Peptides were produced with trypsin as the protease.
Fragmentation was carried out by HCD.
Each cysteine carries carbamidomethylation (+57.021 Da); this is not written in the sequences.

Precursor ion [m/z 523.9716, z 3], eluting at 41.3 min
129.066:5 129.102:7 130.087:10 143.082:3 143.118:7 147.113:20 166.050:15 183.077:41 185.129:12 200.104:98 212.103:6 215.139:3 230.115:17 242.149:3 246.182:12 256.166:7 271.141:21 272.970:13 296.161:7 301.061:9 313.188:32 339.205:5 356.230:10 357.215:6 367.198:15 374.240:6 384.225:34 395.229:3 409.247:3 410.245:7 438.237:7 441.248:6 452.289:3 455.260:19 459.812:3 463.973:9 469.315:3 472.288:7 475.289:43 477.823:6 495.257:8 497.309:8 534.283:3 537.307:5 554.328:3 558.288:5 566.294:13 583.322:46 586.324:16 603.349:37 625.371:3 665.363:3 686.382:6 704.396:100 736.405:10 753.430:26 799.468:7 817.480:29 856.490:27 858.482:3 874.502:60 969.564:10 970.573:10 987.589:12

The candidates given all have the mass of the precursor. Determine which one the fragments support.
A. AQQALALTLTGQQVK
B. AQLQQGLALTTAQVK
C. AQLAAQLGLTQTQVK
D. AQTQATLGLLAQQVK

C = AQLAAQLGLTQTQVK. b and y ions matched in the spectrum: 7 for A, 6 for B, 16 for C and 4 for D.

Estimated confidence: 0.99
Matched peaks:
y1-H2O 129.102
y1-NH3 130.087
internal AA 143.082
y1 147.113
b2-NH3 183.077
internal LA 185.129
b2 200.104
internal TQ-H2O 212.103
internal LT 215.139
internal TQ 230.115
internal QL 242.149
y2 246.182
internal LAA 256.166
internal AAQ 271.141
b3-NH3 296.161
b3 313.188
y3-H2O 356.230
y3-NH3 357.215
b4-NH3 367.198
y3 374.240
b4 384.225
y7^2+ 409.247
b5-NH3 438.237
b5 455.260
y4 475.289
b6-NH3 566.294
b6 583.322
y5-NH3 586.324
y5 603.349
y6-H2O 686.382
y6 704.396
b8-NH3 736.405
b8 753.430
y7-H2O 799.468
y7 817.480
y8-H2O 856.490
y8 874.502
y9 987.589